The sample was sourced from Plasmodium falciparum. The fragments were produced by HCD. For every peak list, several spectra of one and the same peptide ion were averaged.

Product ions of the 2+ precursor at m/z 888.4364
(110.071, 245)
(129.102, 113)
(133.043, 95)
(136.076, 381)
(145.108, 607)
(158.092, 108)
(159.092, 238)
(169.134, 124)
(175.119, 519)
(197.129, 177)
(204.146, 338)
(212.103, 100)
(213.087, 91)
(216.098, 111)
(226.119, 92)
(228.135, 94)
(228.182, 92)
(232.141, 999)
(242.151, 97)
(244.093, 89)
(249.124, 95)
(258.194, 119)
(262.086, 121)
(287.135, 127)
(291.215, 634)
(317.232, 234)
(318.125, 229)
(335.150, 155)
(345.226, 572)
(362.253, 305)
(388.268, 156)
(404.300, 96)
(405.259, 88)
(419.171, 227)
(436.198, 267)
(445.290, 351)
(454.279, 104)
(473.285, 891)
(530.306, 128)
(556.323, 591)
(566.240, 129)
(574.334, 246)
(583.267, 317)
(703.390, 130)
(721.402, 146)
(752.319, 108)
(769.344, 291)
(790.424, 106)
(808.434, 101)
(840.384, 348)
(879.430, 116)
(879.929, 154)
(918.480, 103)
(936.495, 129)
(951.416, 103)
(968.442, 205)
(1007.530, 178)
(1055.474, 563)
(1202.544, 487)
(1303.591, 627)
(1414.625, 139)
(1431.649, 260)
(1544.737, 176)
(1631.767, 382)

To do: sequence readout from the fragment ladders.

The 2+ precursor at m/z 888.4364 corresponds to a neutral mass of 1774.858 Da.

Start at 19.018 (water plus a proton) and follow the y series from the C-terminus:
y1 175.119: +156.101 = R
y ion 335.150: +160.031 = maybe C + G; order not shown
y ion 436.198: +101.048 = T
y ion 583.267: +147.069 = F
y ion 769.344: +186.077 = W
y ion 840.384: +71.040 = A
y ion 968.442: +128.058 = Q
y ion 1055.474: +87.032 = S
y ion 1202.544: +147.070 = F
y ion 1303.591: +101.047 = T
y ion 1431.649: +128.058 = Q
y ion 1544.737: +113.088 = L/I
Last y ion to MH+: 231.13 = S with the terminal +144.10

The b ladder begins at 1.007 (a proton) and is read from the N-terminus:
b1 232.141: +231.134 = S with the terminal +144.10
b2 345.226: +113.085 = L/I
b3 473.285: +128.059 = Q
b4 574.334: +101.049 = T
b5 721.402: +147.068 = F
b6 808.434: +87.032 = S
b7 936.495: +128.061 = Q
b8 1007.530: +71.035 = A

That gives [+144.1021]-SLQTFSQAWFT<gap 160.031>R; these steps do not settle the rest. Leu and Ile weigh the same, so both are written L.

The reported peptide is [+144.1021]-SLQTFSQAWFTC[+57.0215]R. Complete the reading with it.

160.031 Da is C[+57.0215], whose residues add up to 160.031.
Total: 1774.858 Da calculated, 1774.858 Da from the precursor.

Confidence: 99%
Peak labels: 133.043 imm. C(cam), 145.108 cleaved tag, 158.092 y_1-NH3, 159.092 imm. W, 175.119 y_1, 204.146 a_1, 216.098 internal SQ, 232.141 b_1, 242.151 internal LQ, 249.124 internal TF, 262.086 internal TC[+57.0215], 287.135 internal SQA, 317.232 a_2, 318.125 y_2-NH3, 335.150 y_2, 345.226 b_2, 419.171 y_3-NH3, 436.198 y_3, 445.290 a_3, 473.285 b_3, 556.323 b_4-H2O, 566.240 y_4-NH3, 574.334 b_4, 583.267 y_4, 703.390 b_5-H2O, 721.402 b_5, 752.319 y_5-NH3, 769.344 y_5, 790.424 b_6-H2O, 808.434 b_6, 840.384 y_6, 879.430 prec-H2O++, 879.929 prec-NH3++, 918.480 b_7-H2O, 936.495 b_7, 951.416 y_7-NH3, 968.442 y_7, 1007.530 b_8, 1055.474 y_8, 1202.544 y_9, 1303.591 y_10, 1414.625 y_11-NH3, 1431.649 y_11, 1544.737 y_12